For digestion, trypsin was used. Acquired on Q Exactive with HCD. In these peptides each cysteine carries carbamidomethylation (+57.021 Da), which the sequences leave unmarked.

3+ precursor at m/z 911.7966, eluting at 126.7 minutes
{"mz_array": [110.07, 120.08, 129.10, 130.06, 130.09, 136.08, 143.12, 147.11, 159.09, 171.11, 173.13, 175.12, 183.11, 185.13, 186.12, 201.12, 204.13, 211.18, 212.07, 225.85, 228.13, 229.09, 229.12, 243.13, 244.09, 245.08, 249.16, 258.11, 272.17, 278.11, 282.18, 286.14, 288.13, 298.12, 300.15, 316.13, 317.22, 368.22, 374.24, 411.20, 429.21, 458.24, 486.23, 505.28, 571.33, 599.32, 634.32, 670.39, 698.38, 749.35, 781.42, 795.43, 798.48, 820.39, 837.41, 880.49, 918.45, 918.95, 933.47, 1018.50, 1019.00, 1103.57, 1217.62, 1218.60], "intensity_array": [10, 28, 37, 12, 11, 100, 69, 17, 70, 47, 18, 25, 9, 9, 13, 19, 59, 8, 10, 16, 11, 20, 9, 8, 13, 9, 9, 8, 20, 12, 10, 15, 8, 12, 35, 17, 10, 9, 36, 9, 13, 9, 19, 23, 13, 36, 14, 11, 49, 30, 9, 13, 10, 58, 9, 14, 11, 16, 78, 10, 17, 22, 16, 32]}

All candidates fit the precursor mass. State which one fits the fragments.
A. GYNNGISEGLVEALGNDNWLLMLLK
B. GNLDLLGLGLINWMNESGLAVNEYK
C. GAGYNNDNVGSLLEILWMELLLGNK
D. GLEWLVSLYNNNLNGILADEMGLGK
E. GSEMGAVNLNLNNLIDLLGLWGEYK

D - GLEWLVSLYNNNLNGILADEMGLGK. Matches among the b and y ions: 1 for A, 1 for B, 2 for C, 18 for D and 1 for E.

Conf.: 0.99
Interpreted peaks: {"136.08": "Imm-Y", "933.47": "y9", "159.09": "Imm-W", "143.12": "a2", "204.13": "y2", "820.39": "y8", "698.38": "b6", "171.11": "b2", "129.10": "y1-H2O", "374.24": "y4", "599.32": "b5", "300.15": "b3", "749.35": "y7", "505.28": "y5", "1103.57": "y11", "229.09": "internal-NN", "486.23": "b4", "201.12": "internal-SL", "173.13": "internal-SL-CO", "316.13": "internal-EW", "1019.00": "y19++ isotope", "147.11": "y1", "918.95": "y17++ isotope", "1217.62": "y12", "880.49": "b8-H2O", "634.32": "y6", "186.12": "y2-H2O", "278.11": "internal-YN", "298.12": "internal-EW-H2O", "228.13": "internal-NL", "918.45": "y17++", "670.39": "a6", "130.09": "y1-NH3", "1018.50": "y19++", "317.22": "y3", "458.24": "y9-H2O++", "185.13": "internal-LA", "245.08": "internal-DE", "183.11": "internal-SL-H2O", "288.13": "internal-EW-CO", "243.13": "internal-LE"}